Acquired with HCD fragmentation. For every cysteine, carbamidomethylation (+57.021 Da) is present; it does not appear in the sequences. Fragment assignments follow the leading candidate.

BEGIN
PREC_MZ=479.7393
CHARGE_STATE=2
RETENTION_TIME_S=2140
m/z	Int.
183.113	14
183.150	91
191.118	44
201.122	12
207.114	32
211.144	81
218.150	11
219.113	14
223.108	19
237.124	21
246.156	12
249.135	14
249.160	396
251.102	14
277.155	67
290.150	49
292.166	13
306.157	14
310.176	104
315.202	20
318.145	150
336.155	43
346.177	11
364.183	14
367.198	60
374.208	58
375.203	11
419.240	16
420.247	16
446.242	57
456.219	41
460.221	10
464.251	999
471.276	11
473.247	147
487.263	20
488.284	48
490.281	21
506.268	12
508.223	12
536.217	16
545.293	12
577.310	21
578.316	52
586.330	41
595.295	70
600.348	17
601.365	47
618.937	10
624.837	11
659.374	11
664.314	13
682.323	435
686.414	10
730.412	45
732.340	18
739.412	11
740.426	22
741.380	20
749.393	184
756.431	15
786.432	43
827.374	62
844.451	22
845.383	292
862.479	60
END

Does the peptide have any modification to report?
No reportable modification.

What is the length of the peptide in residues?
The peptide has 8 residues.

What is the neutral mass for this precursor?
957.464 Da, found by subtracting 1.00728 from the m/z and multiplying the difference by 2.

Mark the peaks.
mz,ion
464.251,y4+
682.323,y6+
249.160,a2+
845.383,y7+
318.145,int. PGY
310.176,y2+
595.295,y5+
277.155,b2+
827.374,y7-H2O+
367.198,y3+
446.242,y4-H2O+
223.108,int. YS-CO
364.183,b3+
251.102,int. YS
292.166,y2-H2O+
664.314,y6-H2O+
346.177,b3-H2O+

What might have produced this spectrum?
IYSMPGYK [high, 99%]

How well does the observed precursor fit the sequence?
By calculation the m/z is 479.7388, which means an error of +1.1 ppm.